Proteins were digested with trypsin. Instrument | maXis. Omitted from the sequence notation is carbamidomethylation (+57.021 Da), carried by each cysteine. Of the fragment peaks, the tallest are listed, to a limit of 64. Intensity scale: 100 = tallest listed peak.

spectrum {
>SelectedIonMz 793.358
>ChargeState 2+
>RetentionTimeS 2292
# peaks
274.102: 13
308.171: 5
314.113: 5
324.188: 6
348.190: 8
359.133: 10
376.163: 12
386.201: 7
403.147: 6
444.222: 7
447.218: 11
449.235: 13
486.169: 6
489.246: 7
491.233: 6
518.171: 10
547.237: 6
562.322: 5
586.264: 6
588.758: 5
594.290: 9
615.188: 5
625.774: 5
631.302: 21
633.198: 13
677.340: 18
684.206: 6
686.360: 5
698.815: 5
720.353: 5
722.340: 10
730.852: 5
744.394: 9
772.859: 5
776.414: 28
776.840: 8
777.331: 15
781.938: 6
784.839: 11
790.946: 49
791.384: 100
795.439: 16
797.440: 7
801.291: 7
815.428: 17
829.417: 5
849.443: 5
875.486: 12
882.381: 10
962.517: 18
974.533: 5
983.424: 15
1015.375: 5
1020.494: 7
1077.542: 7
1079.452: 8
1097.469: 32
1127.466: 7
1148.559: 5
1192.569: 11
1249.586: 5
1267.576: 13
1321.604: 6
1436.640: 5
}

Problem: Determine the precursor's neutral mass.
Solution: From (m/z − 1.00728) × 2 we get 1584.701 Da.

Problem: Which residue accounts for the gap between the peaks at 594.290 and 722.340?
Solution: Peak-to-peak difference 128.050; matches glutamine (Q), residue mass 128.059.

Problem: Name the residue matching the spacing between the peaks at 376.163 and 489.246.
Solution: A residue mass of 113.084, that of leucine or isoleucine (L/I), matches the observed gap of 113.083.

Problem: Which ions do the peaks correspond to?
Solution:
ion	m/z
y4	447.218
y5	594.290
y6	722.340
y7	882.381
y8	983.424
y9	1097.469
y11	1267.576
b4	376.163
b5	489.246
y9-H2O	1079.452
y11-NH3++	625.774
y12-H2O++	698.815
b4-NH3	359.133
b6-NH3	586.264
precursor-NH3++	784.839
int. GLNT	386.201

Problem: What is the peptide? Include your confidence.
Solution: GNFGLNTCQFNEGK
Confidence: very strong, 99%

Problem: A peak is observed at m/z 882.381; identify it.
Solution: For m/z 882.381, the assignment is y7: the last 7 residues (CQFNEGK), charge 1+.